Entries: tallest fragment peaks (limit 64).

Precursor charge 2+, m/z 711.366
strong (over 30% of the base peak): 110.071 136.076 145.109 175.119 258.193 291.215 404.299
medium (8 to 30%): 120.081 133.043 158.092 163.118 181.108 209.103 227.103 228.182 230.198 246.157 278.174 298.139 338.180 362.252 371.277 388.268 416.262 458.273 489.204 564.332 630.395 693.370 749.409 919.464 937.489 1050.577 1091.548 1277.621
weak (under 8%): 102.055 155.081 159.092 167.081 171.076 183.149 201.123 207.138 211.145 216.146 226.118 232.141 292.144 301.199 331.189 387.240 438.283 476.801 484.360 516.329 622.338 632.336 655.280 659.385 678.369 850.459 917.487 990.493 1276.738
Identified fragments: 145.11 [whole tag], 175.12 [y1], 136.08 [Imm-Y], 919.46 [y8], 1091.55 [y10], 693.37 [y6], 158.09 [y1-NH3], 331.19 [b1], 990.49 [y9], 159.09 [Imm-W], 232.14 [y2], 102.06 [Imm-E]
Ranking:
1) [iTRAQ4plex]-WTAPEALNYGR [secure, 99%]
Modifications: an iTRAQ 4-plex tag on the N-terminus
Calculated mass: 1420.7221 Da
Intensity explained: 27%
Backbone bonds with an ion: 6 of 10
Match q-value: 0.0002
Measured neutral mass: 1420.717 Da
Order taken from the database: P4-E5, A6-Y9

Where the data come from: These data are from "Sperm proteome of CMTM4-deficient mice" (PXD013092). Sampled organism(s): Mus musculus. Digest: trypsin. Which instrument? Q Exactive.